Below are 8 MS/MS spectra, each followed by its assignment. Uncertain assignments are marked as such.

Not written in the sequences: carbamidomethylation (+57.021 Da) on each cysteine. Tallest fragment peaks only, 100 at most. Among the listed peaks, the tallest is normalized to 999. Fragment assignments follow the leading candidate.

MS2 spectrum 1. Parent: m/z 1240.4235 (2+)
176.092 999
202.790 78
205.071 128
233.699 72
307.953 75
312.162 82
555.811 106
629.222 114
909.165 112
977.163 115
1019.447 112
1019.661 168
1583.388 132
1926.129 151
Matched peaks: none made
Rank 1: unassigned

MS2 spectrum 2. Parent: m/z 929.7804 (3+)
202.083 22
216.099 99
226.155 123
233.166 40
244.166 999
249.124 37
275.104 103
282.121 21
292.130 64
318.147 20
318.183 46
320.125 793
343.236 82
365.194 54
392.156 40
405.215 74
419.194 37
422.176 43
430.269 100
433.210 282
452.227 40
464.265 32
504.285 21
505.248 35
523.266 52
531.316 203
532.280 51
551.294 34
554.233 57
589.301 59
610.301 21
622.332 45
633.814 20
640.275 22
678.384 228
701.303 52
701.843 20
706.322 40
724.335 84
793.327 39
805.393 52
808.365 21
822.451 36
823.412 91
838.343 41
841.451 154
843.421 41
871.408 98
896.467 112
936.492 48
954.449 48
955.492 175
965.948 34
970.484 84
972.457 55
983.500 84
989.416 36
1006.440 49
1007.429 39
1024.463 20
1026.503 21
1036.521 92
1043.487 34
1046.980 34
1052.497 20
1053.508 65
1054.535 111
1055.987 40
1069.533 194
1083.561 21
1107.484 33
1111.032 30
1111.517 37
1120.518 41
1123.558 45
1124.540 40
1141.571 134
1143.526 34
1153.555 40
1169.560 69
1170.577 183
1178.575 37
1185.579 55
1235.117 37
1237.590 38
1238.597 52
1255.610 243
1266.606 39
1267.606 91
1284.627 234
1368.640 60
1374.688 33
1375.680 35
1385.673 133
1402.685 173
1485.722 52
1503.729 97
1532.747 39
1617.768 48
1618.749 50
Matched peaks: none made
Rank 1: no reliable match

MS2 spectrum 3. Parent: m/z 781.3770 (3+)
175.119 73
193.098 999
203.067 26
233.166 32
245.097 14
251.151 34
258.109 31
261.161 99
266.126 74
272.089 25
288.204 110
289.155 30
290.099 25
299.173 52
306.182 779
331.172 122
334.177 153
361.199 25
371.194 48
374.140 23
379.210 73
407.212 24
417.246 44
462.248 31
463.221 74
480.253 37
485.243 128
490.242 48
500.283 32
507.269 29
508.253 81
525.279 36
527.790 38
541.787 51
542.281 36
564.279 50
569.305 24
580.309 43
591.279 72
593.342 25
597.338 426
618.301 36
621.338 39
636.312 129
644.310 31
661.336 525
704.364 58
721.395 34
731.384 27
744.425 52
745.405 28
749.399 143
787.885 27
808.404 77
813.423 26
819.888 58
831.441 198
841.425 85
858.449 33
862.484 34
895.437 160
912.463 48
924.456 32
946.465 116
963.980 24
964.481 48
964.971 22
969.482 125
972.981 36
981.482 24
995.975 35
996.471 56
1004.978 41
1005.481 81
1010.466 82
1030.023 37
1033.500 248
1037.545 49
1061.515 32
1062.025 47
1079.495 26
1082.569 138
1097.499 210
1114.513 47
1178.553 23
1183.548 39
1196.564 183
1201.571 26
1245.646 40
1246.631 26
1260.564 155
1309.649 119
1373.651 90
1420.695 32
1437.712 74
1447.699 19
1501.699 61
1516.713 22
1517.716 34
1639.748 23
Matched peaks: none made
Rank 1: unassigned

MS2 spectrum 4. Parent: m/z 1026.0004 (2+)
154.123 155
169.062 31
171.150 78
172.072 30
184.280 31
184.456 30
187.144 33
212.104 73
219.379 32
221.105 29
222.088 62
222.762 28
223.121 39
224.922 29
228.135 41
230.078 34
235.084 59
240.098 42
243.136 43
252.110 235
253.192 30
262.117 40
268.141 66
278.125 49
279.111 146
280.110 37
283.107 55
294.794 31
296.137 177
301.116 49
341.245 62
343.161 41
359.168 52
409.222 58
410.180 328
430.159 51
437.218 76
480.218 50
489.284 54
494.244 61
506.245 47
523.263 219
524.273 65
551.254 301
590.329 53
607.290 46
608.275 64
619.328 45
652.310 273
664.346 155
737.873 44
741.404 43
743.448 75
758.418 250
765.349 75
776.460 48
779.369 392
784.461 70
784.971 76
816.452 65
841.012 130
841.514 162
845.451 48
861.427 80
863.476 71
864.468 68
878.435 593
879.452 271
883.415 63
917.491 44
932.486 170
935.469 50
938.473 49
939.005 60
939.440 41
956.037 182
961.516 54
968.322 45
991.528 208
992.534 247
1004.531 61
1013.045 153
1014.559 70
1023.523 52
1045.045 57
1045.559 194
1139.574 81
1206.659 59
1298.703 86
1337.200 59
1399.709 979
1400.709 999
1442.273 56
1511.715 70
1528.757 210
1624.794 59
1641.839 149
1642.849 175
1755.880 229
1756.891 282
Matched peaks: none made
Rank 1: no peptide assigned

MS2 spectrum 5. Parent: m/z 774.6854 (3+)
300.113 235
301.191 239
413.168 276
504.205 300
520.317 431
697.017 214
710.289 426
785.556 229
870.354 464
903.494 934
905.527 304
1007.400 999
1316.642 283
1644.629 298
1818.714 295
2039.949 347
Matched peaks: none made
Rank 1: unassigned

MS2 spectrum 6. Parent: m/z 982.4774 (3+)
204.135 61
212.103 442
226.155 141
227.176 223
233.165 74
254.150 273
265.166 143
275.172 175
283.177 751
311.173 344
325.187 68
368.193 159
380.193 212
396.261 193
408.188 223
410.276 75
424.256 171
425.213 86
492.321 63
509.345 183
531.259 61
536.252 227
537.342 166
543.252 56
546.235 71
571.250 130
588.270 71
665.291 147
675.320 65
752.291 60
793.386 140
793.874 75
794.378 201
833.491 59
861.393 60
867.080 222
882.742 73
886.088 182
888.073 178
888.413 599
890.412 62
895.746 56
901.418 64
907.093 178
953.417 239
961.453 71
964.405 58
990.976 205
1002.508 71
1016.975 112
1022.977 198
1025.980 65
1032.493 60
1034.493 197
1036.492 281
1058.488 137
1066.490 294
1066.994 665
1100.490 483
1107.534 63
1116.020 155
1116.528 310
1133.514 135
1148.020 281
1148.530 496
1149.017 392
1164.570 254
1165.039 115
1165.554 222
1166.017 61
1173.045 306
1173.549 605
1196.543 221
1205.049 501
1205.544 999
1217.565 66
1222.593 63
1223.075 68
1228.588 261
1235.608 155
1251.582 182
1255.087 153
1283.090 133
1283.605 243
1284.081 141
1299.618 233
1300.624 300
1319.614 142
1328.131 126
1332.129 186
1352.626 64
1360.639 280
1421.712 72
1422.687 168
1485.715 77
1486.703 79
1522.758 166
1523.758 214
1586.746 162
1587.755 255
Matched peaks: y2+ +GK = 204.135 | y3+ +A = 275.172 | y5+ +NM[Oxidation] = 536.252 | y6+ +E = 665.291 | y7+ +K = 793.386 | y8+ +C = 953.417 | y9+ +F = 1100.490 | y10+ +K = 1228.588 | y11+ +A = 1299.618 | y12+ +W = 1485.715 | y13+ +T = 1586.746 | y13++ = 793.874 | y17++ = 1022.977 | y18++ +S = 1066.490 | y19++ +Y = 1148.020 | y20++ +N = 1205.049 | y22++ +GV = 1283.090 | y23+++ +P = 888.073 | y24+++ +G = 907.093 | b2+ +LL = 227.176 | b6+ = 537.342 | y9-CH4SO+ = 1036.492 | y10-CH4SO+ = 1164.570 | y11-CH4SO+ = 1235.608 | y12-CH4SO+ = 1421.712 | y13-CH4SO+ = 1522.758 | y17-CH4SO++ = 990.976 | y18-CH4SO++ = 1034.493 | y19-CH4SO++ = 1116.020 | y20-CH4SO++ = 1173.045 | a6+ = 509.345 | int. GPG = 212.103 | int. PGV = 254.150 | int. GPGV = 311.173 | int. LGPG = 325.187 | int. PGVN = 368.193 | int. PGVNY = 531.259 | y18++ iso1 = 1066.994 | y19-CH4SO++ iso1 = 1116.528 | y19++ iso1 = 1148.530 | y19++ iso2 = 1149.017 | y20-CH4SO++ iso1 = 1173.549 | y20++ iso1 = 1205.544 | y22++ iso1 = 1283.605 | y11+ iso1 = 1300.624 | y12+ iso1 = 1486.703 | y13-CH4SO+ iso1 = 1523.758 | y13+ iso1 = 1587.755
Rank 1: LLGPGVNYSGCQITWAKFCKENM[Oxidation]AGK - 99%
PTMs: oxidation on M23
Elemental formula: C129H201N35O38S3
Protein match: Signal transducer and activator of transcription 3 (STAT3, P40763)
Residues: 532-557
Order taken from the database: G5-V6, G10-I13, N22-M23, G25-K26

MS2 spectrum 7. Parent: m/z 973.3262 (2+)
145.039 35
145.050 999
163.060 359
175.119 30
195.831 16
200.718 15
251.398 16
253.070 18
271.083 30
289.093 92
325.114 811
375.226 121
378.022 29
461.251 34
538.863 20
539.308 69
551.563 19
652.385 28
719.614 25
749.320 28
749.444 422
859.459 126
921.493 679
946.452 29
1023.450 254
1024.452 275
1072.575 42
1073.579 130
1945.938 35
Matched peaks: none made
Rank 1: not identified

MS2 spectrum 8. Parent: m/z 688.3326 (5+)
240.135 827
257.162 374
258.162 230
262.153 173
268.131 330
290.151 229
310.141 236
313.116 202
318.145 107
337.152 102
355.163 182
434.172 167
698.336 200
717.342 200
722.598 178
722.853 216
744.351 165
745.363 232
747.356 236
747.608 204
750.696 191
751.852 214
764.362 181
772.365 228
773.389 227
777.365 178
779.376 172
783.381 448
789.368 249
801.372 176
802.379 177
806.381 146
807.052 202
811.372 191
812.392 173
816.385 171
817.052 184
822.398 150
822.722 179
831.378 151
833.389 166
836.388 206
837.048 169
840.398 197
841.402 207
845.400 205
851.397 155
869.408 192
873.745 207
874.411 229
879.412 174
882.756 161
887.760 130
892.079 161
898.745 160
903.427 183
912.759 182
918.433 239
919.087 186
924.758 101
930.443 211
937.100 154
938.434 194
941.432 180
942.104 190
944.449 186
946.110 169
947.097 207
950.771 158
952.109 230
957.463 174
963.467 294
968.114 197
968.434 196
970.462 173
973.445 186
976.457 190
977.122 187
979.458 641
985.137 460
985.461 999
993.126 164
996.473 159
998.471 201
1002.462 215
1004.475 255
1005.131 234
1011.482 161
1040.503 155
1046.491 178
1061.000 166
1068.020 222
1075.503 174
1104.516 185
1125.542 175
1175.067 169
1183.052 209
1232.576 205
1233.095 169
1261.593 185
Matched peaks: none made
Rank 1: unassigned

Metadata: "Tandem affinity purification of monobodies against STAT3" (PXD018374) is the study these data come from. Material from Homo sapiens was analysed. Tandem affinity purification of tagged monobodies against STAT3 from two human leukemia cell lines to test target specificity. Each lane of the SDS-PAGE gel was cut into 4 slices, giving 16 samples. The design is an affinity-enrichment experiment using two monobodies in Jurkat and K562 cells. Note that the instrument was Q Exactive.